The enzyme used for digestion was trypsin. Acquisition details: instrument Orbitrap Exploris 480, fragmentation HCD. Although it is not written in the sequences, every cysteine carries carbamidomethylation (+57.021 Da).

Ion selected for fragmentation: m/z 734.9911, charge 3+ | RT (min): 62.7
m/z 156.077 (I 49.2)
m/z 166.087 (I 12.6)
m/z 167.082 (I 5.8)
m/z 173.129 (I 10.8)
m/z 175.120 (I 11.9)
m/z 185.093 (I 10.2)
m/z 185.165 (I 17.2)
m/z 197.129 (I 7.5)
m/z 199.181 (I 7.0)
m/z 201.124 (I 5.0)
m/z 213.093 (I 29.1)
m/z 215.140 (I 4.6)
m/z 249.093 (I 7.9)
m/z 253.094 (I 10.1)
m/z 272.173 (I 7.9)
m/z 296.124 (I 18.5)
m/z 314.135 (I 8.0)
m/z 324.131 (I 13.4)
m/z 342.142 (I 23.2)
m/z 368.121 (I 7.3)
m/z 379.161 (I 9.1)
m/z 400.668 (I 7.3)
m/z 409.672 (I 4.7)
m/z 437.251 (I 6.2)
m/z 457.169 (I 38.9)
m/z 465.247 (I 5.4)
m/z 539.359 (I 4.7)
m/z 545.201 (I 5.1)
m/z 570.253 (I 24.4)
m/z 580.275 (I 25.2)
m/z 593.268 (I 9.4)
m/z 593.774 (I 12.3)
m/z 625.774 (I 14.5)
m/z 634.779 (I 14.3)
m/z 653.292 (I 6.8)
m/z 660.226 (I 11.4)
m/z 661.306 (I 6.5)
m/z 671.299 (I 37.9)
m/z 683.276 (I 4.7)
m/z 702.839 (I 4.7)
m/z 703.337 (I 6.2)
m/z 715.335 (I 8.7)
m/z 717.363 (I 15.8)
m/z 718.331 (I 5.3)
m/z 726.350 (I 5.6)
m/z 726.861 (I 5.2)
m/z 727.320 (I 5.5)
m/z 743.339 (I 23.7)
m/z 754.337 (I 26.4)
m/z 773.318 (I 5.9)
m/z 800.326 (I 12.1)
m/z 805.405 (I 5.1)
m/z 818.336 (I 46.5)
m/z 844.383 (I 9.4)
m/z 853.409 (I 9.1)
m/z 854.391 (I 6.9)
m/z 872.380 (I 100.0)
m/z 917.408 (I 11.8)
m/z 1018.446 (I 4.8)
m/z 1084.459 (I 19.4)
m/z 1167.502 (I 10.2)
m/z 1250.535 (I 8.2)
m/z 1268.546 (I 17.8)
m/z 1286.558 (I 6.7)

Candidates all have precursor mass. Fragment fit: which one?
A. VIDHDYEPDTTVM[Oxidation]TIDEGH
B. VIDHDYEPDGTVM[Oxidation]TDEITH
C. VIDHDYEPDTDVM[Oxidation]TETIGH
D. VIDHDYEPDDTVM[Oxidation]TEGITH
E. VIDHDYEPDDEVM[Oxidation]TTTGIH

The answer is VIDHDYEPDTTVM[Oxidation]TIDEGH, option A. Matching the b and y ions to the spectrum gives 15 for A, 8 for B, 8 for C, 6 for D and 6 for E.

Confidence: near certain
Ion assignments: 156.077 y1; 342.142 y3; 457.169 y4; 570.253 y5; 671.299 y6; 818.336 y7; 409.672 y7(2+); 917.408 y8; 1018.446 y9; 465.247 b4; 580.275 b5; 743.339 b6; 872.380 b7; 1084.459 b9; 1286.558 b11; 324.131 y3-H2O; 653.292 y6-H2O; 754.337 y7-CH4SO; 800.326 y7-H2O; 400.668 y7-H2O(2+); 853.409 y8-CH4SO; 1167.502 b10-H2O; 1268.546 b11-H2O; 634.779 b11-H2O(2+); 185.165 a2; 437.251 a4; 844.383 a7; 173.129 TV-CO internal; 197.129 TI-H2O internal; 201.124 TV internal; 215.140 TI internal; 249.093 M[Oxidation]T internal; 253.094 DH internal; 296.124 PDT-H2O internal; 314.135 PDT internal; 368.121 DHD internal; 545.201 HDYE internal